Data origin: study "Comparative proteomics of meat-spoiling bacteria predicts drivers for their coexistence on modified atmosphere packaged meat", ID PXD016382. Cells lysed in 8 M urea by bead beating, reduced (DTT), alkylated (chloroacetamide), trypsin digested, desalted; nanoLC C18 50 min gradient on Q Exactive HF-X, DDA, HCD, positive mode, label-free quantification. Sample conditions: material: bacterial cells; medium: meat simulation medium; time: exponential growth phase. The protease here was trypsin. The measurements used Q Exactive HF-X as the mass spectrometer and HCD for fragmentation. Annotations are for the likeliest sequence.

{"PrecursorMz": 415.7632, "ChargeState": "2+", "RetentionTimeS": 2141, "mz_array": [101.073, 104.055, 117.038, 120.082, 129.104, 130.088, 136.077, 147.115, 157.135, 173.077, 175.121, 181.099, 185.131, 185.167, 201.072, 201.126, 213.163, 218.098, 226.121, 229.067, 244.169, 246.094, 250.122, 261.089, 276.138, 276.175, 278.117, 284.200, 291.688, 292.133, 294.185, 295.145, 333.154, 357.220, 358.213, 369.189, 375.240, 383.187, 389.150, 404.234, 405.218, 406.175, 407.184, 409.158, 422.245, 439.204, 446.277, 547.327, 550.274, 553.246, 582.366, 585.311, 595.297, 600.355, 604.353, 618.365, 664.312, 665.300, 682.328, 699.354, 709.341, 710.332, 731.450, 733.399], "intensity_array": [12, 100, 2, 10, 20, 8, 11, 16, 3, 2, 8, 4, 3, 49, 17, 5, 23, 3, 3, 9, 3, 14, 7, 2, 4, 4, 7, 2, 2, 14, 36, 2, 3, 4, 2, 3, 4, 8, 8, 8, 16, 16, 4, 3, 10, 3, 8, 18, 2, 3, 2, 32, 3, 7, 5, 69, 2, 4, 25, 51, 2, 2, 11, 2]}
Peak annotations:
* 175.12 = y(1)+
* 375.24 = y(3)+
* 446.28 = y(4)+
* 547.33 = y(5)+
* 618.37 = y(6)+
* 731.45 = y(7)+
* 213.16 = b(2)+
* 284.20 = b(3)+
* 358.21 = y(3)-NH3+
* 600.36 = y(6)-H2O+
* 357.22 = y(7)-H2O++
* 185.17 = a(2)+
Leading candidate: VLATALSR
P(correct): 80%
Runners-up: VIATNGKK (confidence 15%)
Precursor neutral mass: 829.512 Da